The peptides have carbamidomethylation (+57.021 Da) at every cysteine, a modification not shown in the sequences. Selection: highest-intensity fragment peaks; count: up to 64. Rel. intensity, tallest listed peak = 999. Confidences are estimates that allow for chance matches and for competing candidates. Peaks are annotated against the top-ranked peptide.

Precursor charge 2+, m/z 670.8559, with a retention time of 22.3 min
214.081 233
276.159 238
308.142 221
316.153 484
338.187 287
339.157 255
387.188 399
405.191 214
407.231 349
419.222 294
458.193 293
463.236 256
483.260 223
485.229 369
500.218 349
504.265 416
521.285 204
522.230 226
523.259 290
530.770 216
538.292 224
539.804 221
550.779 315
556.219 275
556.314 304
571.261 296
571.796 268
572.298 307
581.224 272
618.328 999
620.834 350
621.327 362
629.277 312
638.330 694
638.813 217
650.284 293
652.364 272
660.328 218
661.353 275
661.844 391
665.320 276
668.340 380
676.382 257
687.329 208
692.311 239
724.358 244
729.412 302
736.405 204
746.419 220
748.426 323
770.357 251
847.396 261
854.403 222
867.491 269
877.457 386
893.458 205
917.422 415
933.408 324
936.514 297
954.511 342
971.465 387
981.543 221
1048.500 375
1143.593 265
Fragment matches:
  504.265 y4
  387.188 b4
  661.844 precursor-H2O++
  954.511 y8
  572.298 y10++ 13C
  936.514 b9
  419.222 b8++
  867.491 y7
  571.796 y10++
  724.358 b7
  276.159 y2
  405.191 y3
  521.285 y9++
Candidates, best first:
1. TPTSSHLLVEEK 99%
Molecular formula: C58H97N15O21 | Precursor mass error: -0.8 ppm | Matched intensity: 20% | Bond coverage: 8 of 11 | Measured neutral mass: 1339.697 Da

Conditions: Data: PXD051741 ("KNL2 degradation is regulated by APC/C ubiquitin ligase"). The material is from Arabidopsis thaliana. Sample details: extract: IgG bead affinity purification, in-gel tryptic digest. Digested with trypsin. The measurements were made on maXis.